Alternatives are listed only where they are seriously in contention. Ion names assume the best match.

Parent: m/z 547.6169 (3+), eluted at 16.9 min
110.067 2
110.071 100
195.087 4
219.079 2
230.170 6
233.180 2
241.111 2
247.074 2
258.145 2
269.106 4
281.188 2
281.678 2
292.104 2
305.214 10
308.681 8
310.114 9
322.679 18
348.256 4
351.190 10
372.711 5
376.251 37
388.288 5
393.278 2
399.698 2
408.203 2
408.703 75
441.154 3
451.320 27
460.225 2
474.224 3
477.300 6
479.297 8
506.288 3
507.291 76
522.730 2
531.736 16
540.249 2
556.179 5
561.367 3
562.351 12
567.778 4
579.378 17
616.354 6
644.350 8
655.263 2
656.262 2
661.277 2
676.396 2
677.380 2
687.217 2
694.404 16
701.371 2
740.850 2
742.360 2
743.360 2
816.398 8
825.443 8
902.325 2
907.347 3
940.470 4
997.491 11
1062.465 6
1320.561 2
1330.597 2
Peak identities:
- immonium H, 110.071
- b2, 507.291
- b5^2+, 408.703
- b1, 376.251
- y1, 451.320
- b3^2+, 322.679
- y2, 579.378
- y3, 694.404
- b7^2+, 531.736
- y2-NH3, 562.351
- y6, 997.491
- b4^2+, 351.190
- cleaved tag, 305.214
- HGD internal, 310.114
- a2, 479.297
- b3, 644.350
- y4, 825.443
- b5, 816.398
- a3, 616.354
- b7, 1062.465
- a1, 348.256
- y5, 940.470
- HG internal, 195.087
- y7^2+, 567.778
- MH internal, 269.106
- MHGD internal, 441.154
- y2-H2O, 561.367
- b6^2+, 474.224
- b5-H2O^2+, 399.698
- DM internal, 247.074
- DM-CO internal, 219.079
- b4, 701.371
- b7-H2O^2+, 522.730
- y2-NH3^2+, 281.678
- y3-H2O, 676.396
- MH-CO internal, 241.111
- y3-NH3, 677.380
Matches:
* (tmtpro)-AMHGDMDQK(tmtpro)	99%
Mods: a TMTpro tag on the N-terminus and a TMTpro tag on K9; Elemental formula: C56[13C]14H115N15[15N]4O21S2; Theoretical neutral mass: 1639.8307 Da; Mass error: -1.1 ppm; Share of listed intensity explained: 87%; Bonds covered: 8 of 8; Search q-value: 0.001; Observed mass: 1639.829 Da; Stretches of unproven order: none

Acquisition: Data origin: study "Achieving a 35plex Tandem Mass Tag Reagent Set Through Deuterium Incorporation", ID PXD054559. Species sampled: Homo sapiens. Sample details: material: cells. Proteins were subjected to digestion with trypsin. How were the ions fragmented? By HCD.